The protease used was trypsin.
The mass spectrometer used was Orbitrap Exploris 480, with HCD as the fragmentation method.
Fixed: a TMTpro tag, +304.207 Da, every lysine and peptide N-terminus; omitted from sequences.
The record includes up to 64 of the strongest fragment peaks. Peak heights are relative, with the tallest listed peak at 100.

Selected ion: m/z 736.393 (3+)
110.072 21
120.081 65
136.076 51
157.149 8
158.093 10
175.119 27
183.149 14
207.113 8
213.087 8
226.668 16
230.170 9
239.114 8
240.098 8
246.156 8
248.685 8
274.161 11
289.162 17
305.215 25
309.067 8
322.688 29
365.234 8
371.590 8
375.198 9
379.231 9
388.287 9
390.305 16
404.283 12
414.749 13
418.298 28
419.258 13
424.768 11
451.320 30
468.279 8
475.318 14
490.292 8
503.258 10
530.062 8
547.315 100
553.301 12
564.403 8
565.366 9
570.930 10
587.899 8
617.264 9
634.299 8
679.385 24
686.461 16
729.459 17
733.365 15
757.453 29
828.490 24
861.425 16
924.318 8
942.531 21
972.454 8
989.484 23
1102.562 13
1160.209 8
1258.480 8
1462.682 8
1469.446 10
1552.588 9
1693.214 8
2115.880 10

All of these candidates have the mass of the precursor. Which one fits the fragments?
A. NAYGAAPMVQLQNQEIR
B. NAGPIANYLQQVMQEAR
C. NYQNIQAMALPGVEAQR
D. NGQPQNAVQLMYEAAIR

B fits best.

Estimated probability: 0.99
Annotated peaks: y1 = 175.119, y2 = 246.156, y3 = 375.198, y4 = 503.258, y5 = 634.299, y6 = 733.365, y7 = 861.425, y8 = 989.484, y9 = 1102.562, b1 = 419.258, b2 = 490.292, b3 = 547.315, b5 = 757.453, b6 = 828.490, b7 = 942.531, y1-17 = 158.093, y8-17 = 972.454, a5 = 729.459, immonium Y = 136.076, intact tag = 305.215